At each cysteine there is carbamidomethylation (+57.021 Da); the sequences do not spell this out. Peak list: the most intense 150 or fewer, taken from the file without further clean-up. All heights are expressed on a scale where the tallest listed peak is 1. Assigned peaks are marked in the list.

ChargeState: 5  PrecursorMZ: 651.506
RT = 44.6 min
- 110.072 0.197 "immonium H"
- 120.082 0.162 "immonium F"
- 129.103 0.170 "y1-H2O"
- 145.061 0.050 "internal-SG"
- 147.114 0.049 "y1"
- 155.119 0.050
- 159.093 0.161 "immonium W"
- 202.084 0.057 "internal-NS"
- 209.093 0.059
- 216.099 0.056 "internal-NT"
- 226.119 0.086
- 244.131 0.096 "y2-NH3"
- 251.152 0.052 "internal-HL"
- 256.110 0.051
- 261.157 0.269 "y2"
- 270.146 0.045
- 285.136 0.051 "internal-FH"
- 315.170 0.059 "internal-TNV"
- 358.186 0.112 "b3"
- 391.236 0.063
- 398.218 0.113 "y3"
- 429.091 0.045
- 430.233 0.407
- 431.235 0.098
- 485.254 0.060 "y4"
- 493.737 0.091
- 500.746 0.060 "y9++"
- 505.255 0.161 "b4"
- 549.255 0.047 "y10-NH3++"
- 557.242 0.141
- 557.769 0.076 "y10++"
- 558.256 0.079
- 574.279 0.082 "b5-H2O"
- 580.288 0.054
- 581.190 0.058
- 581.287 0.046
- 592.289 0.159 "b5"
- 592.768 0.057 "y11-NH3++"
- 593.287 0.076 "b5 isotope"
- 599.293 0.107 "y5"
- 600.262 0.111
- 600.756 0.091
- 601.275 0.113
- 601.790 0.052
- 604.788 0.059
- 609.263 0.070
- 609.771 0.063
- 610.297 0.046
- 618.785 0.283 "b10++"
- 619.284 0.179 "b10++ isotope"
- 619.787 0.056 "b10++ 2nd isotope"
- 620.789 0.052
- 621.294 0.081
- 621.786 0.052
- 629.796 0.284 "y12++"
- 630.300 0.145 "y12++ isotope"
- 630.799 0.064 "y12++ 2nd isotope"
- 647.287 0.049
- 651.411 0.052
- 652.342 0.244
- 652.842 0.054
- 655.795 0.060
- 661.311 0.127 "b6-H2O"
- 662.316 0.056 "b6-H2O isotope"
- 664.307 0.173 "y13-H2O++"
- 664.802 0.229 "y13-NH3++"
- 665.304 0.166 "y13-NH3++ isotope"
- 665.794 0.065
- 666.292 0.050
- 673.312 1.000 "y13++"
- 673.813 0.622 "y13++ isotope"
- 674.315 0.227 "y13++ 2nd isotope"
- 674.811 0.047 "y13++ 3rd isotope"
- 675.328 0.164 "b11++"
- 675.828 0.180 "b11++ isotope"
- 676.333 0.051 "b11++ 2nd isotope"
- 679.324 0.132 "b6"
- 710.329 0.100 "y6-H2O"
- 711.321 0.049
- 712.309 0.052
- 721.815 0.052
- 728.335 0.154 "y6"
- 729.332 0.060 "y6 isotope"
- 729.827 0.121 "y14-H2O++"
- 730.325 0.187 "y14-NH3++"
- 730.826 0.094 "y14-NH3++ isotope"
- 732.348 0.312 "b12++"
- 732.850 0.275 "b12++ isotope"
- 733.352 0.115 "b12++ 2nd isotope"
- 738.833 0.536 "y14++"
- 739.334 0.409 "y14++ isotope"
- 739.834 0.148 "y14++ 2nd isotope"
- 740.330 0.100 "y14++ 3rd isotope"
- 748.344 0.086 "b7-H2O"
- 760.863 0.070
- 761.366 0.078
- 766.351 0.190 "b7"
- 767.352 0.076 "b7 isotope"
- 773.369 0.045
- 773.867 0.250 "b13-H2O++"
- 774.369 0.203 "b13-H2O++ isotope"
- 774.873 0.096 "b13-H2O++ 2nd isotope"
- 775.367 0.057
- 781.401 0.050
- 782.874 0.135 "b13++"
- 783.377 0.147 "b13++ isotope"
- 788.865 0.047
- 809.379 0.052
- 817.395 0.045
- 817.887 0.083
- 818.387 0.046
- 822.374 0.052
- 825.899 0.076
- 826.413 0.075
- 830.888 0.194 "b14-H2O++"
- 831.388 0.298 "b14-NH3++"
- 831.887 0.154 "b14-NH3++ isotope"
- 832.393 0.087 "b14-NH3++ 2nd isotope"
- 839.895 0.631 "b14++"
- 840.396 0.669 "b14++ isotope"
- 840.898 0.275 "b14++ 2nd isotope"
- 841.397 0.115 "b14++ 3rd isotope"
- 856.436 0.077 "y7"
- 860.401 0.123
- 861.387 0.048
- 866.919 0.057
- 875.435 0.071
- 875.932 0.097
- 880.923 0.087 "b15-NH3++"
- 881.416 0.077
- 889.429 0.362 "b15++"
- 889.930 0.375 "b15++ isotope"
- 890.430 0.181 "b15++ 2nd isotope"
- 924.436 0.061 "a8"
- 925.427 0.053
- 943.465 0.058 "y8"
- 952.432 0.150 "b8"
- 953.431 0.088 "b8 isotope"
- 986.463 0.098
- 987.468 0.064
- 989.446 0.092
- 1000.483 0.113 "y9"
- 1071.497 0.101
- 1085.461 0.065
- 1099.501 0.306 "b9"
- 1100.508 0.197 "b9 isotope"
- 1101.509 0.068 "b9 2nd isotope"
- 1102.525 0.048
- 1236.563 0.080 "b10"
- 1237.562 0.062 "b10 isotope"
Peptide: RNSFSSSWFHLNTNVMSGSNGSKENSHNK
Conf.: 0.99
Species: Homo sapiens

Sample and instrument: This one is from Homo sapiens. Fragmentation method: HCD.